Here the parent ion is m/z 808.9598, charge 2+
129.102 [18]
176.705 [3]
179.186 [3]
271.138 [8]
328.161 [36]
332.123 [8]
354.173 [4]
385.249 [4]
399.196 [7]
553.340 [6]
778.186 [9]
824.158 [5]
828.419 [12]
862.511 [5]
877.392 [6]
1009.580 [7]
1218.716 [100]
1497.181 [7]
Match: [+57.0215]-VNGAPIELVNPAPLR (confidence 0.40); something unlisted (confidence 0.60)
Explained peaks:
129.102 [18] a1
176.705 [3] none
179.186 [3] none
271.138 [8] b2
328.161 [36] b3
332.123 [8] none
354.173 [4] none
385.249 [4] y3
399.196 [7] b4
553.340 [6] y5
778.186 [9] none
824.158 [5] none
828.419 [12] none
862.511 [5] y8-NH3
877.392 [6] none
1009.580 [7] none
1218.716 [100] y11
1497.181 [7] none

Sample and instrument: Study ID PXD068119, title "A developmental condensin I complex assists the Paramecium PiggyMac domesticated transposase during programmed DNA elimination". Derived from Paramecium tetraurelia. The protein sample was treated with trypsin for digestion. The spectra were recorded on timsTOF Pro 2.